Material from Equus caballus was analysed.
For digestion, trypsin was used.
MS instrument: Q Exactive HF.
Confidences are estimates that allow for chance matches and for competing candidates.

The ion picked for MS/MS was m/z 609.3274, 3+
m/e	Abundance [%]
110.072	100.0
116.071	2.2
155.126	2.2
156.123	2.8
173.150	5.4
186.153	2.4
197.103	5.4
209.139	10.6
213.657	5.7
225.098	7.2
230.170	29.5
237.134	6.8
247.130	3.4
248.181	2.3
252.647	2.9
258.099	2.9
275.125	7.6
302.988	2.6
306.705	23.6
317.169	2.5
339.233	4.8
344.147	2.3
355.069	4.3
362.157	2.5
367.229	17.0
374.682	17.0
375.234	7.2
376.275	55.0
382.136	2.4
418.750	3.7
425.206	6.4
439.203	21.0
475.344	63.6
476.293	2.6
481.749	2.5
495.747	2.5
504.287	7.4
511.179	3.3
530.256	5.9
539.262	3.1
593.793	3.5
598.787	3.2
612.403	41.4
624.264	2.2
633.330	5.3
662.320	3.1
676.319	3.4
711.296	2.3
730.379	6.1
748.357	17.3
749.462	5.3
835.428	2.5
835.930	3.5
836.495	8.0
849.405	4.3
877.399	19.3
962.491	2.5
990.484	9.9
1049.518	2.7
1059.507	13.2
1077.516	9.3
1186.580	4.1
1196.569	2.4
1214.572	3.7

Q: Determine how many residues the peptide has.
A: 11 residues.

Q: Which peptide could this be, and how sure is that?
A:
* (+229.16)-HHEDEISHHVK(+229.16) (secure)

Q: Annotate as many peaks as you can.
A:
110.07  immonium H
197.10  int(SH-CO)
209.14  int(HV-CO)
225.10  int(SH)
230.17  cleaved tag
237.13  int(HV)
247.13  int(HH-CO)
252.65  b(2)²⁺
275.13  int(HH)
306.71  y(3)²⁺
317.17  b(3)²⁺
339.23  a(1)
344.15  int(SHH-H2O)
362.16  int(SHH)
367.23  b(1)
374.68  b(4)²⁺
375.23  y(4)²⁺
376.28  y(1)
382.14  int(HED)
418.75  y(5)²⁺
439.20  b(5)²⁺
475.34  y(2)
476.29  a(2)
495.75  b(6)²⁺
504.29  b(2)
511.18  int(HEDE)
530.26  b(7)-H2O²⁺
539.26  b(7)²⁺
598.79  b(8)-H2O²⁺
612.40  y(3)
633.33  b(3)
676.32  b(9)²⁺
730.38  y(10)²⁺
748.36  b(4)
749.46  y(4)
836.50  y(5)
849.41  a(5)
877.40  b(5)
962.49  a(6)
990.48  b(6)
1049.52  a(7)
1059.51  b(7)-H2O
1077.52  b(7)
1186.58  a(8)
1196.57  b(8)-H2O
1214.57  b(8)

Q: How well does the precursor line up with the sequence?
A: The error is -1.8 ppm relative to the theoretical m/z of 609.3285.

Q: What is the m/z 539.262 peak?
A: It is b(7)²⁺ at m/z 539.262: the first 7 residues (HHEDEIS), charge 2+.

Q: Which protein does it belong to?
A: ATPase inhibitor, mitochondrial (ATP5IF1, F6ZXT0), residues 73 to 83.